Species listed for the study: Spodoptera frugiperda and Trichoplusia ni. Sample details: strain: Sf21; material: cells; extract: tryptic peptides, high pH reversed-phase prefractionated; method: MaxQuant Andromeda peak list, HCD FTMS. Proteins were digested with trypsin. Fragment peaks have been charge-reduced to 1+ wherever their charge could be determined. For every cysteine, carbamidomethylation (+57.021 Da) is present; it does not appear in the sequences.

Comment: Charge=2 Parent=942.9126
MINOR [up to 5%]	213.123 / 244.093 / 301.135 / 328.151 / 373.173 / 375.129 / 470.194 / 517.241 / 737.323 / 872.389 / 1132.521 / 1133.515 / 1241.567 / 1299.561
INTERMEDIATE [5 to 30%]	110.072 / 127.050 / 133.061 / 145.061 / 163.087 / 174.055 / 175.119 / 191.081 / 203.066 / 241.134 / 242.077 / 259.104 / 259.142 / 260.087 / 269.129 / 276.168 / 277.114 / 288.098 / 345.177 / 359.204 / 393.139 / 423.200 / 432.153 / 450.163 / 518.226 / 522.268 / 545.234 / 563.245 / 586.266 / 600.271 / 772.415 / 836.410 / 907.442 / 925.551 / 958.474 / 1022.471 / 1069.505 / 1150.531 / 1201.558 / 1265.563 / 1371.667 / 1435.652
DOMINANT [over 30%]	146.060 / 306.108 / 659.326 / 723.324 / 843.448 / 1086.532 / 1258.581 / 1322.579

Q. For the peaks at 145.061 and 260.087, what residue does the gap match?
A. The distance between the peaks is 115.026, which fits the residue mass of aspartate (D), 115.027.

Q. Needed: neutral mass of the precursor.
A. 1883.811 Da; that is (m/z − 1.00728) times 2.

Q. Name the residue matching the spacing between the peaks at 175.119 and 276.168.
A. Taking the difference yields 101.049, in agreement with threonine (T), residue mass 101.048.

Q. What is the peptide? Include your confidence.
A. GSDW[Trp->Kynurenin]LGDQDAIHYM[Oxidation]TR
Conf.: 0.90

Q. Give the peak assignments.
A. 1258.581 (y11-CH4SO), 659.326 (y5-CH4SO), 723.324 (y5), 1322.579 (y11), 843.448 (y7-CH4SO), 1086.532 (y9-CH4SO), 1371.667 (y12-CH4SO), 242.077 (b3-H2O), 522.268 (y4-CH4SO), 175.119 (y1), 586.266 (y4), 958.474 (y8-CH4SO), 260.087 (b3), 276.168 (y2), 1201.558 (y10-CH4SO), 450.163 (b4), 432.153 (b4-H2O), 359.204 (y3-CH4SO), 907.442 (y7), 772.415 (y6-CH4SO), 423.200 (y3), 1150.531 (y9), 836.410 (y6), 1022.471 (y8), 1435.652 (y12), 1265.563 (y10), 259.142 (y2-NH3), 127.050 (b2-H2O), 563.245 (b5), 545.234 (b5-H2O), 145.061 (b2), 110.072 (immonium H), 393.139 (internal SDW[Trp->Kynurenin]), 1299.561 (b12), 1133.515 (y9-NH3), 1132.521 (y9-H2O), 375.129 (internal SDW[Trp->Kynurenin]-H2O)

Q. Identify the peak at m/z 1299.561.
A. What appears at m/z 1299.561 is b12, namely the first 12 residues (GSDWLGDQDAIH), charge 1+.